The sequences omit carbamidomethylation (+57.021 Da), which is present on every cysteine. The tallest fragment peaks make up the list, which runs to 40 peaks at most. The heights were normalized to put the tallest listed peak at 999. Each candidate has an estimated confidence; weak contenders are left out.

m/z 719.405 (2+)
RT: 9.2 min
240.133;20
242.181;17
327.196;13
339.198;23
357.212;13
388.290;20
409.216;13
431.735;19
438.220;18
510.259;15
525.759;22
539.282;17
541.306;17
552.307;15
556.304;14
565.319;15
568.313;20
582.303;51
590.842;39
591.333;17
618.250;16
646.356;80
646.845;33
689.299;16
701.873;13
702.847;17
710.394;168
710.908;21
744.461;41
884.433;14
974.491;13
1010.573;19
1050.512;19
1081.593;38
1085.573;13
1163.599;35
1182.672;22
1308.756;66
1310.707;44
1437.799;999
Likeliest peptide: EKVAEHLQDLKK
How sure: very high, 99%
Other possibilities: nothing close
Mods: none; Observed mass: 1436.795 Da; Residues whose order the peaks leave open: E5-H6, L7-D9
Peak labels:
mz,ion
240.133,b2-18
339.198,b3-18
357.212,b3
388.290,y3
525.759,b9(2+)
539.282,b5-18
541.306,y9(2+)
582.303,b10(2+)
590.842,y10(2+)
646.356,b11(2+)
710.394,p-18(2+)
744.461,y6
1010.573,y8
1050.512,b9
1081.593,y9
1163.599,b10
1308.756,y11
1437.799,p

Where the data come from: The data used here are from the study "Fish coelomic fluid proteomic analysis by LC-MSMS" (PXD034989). Digestion: trypsin. Instrument | timsTOF Pro.